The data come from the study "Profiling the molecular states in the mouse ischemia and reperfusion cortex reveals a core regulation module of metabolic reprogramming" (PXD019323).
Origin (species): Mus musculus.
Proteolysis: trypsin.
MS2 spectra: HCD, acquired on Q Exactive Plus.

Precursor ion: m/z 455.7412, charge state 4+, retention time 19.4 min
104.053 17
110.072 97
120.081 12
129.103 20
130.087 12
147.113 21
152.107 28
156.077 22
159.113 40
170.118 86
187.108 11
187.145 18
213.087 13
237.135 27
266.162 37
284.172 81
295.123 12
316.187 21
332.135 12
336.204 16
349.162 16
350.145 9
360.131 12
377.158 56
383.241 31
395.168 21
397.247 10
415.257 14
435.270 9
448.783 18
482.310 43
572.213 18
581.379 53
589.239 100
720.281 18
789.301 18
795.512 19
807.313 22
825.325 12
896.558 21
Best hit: EQHPDMSVTK(hib)VVVHK
Conf.: 90%
Modified residues: hydroxyisobutyrylation on K10 | Share of listed intensity explained: 78% | Backbone bonds with an ion: 9 of 14 | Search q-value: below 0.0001 | Protein: Band 4.1-like protein 3 (Epb41l3, Q9WV92) | Position in protein: 904-918 | Protein's organism: Mus musculus | Neutral mass: 1818.936 Da | Residues the ladder does not order: E1-H3, P4-S7
Labelled peaks:
104.053 17 imm(M)
110.072 97 imm(H)
120.081 12 ?
129.103 20 y1-H2O
130.087 12 y1-NH3
147.113 21 y1
152.107 28 ?
156.077 22 ?
159.113 40 int. SV-CO
170.118 86 ?
187.108 11 int. SV
187.145 18 ?
213.087 13 int. PD
237.135 27 int. VH
266.162 37 y2-H2O
284.172 81 y2
295.123 12 b5-H2O 2+
316.187 21 int. TK(hib)
332.135 12 ?
336.204 16 int. VVH
349.162 16 ?
350.145 9 int. HPD
360.131 12 ?
377.158 56 b3-H2O
383.241 31 y3
395.168 21 b3
397.247 10 int. VTK(hib)-H2O
415.257 14 int. VTK(hib)
435.270 9 int. VVVH
448.783 18 y7 2+
482.310 43 y4
572.213 18 ?
581.379 53 y5
589.239 100 b5-H2O
720.281 18 b6-H2O
789.301 18 ?
795.512 19 y6
807.313 22 b7-H2O
825.325 12 b7
896.558 21 y7